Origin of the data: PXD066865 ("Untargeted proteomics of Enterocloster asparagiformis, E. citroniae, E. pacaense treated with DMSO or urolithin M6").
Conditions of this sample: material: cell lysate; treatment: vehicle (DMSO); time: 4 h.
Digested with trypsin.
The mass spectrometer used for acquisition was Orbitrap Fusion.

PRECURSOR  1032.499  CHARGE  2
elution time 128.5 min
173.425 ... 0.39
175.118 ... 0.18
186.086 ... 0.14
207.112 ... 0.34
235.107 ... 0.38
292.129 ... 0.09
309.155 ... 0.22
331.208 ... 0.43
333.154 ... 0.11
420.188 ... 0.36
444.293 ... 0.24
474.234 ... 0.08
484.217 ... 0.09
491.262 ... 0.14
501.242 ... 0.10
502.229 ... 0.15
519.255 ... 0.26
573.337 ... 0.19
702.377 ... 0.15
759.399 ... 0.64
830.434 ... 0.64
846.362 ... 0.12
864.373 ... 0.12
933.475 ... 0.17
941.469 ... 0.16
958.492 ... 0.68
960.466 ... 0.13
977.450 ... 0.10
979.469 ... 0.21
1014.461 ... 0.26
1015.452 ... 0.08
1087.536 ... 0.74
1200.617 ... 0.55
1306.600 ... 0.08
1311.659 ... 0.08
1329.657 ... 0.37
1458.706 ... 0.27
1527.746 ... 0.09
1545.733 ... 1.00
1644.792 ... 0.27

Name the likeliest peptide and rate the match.
SFGQVSEELEQAGEEIGVR - 99%

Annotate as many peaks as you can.
175.12 is y1, 186.09 is internal-GQ, 207.11 is a2, 235.11 is b2, 292.13 is b3, 331.21 is y3, 333.15 is internal-FGQ, 420.19 is b4, 444.29 is y4, 491.26 is a5, 501.24 is b5-18, 502.23 is b5-17, 519.26 is b5, 573.34 is y5, 702.38 is y6, 759.40 is y7, 830.43 is y8, 846.36 is b8-18, 864.37 is b8, 941.47 is y9-17, 958.49 is y9, 977.45 is b9, 1087.54 is y10, 1200.62 is y11, 1311.66 is y12-18, 1329.66 is y12, 1458.71 is y13, 1545.73 is y14, 1644.79 is y15

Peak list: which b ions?
b2, b3, b4, b5, b8 and b9.

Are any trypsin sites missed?
Zero missed sites.

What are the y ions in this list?
y1, y3, y4, y5, y6, y7, y8, y9, y10, y11, y12, y13, y14 and y15.

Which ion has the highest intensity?
At m/z 1545.733: y14, corresponding to the last 14 residues (SEELEQAGEEIGVR), charge 1+.